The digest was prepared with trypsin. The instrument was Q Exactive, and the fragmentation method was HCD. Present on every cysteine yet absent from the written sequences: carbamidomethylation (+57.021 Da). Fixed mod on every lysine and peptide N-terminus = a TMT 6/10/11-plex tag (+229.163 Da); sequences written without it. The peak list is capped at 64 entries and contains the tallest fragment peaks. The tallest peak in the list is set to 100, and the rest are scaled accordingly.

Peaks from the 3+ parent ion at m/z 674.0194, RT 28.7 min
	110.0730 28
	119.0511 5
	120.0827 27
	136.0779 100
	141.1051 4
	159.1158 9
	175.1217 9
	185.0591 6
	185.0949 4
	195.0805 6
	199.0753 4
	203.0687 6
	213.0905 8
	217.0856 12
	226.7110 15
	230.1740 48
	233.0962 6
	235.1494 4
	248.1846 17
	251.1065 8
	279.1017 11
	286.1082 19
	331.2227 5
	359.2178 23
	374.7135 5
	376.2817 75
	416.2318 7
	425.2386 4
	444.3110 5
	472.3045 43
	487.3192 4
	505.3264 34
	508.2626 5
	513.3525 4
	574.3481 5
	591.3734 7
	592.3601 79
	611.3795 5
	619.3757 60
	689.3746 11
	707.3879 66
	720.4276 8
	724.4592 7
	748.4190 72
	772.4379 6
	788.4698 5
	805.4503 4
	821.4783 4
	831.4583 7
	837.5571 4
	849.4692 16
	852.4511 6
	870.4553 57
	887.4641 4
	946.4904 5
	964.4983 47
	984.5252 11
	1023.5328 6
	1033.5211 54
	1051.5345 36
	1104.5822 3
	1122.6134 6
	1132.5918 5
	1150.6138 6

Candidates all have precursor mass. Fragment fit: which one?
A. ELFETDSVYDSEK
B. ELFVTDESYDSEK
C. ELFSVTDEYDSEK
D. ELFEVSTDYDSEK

The answer is A. The b and y ions that match come to 12 for A, 9 for B, 10 for C and 10 for D.

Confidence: 0.99
Peak annotations: 376.2817 is y1, 505.3264 is y2, 592.3601 is y3, 707.3879 is y4, 870.4553 is y5, 359.2178 is b1, 472.3045 is b2, 619.3757 is b3, 748.4190 is b4, 849.4692 is b5, 964.4983 is b6, 1051.5345 is b7, 487.3192 is y2-H2O, 574.3481 is y3-H2O, 689.3746 is y4-H2O, 852.4511 is y5-H2O, 831.4583 is b5-H2O, 946.4904 is b6-H2O, 1033.5211 is b7-H2O, 1132.5918 is b8-H2O, 331.2227 is a1, 444.3110 is a2, 720.4276 is a4, 821.4783 is a5, 1023.5328 is a7, 185.0591 is int(DS-H2O), 199.0753 is int(TD-H2O), 203.0687 is int(DS), 217.0856 is int(TD), 251.1065 is int(YD-CO), 279.1017 is int(YD), 120.0827 is imm(F), 136.0779 is imm(Y), 230.1740 is whole tag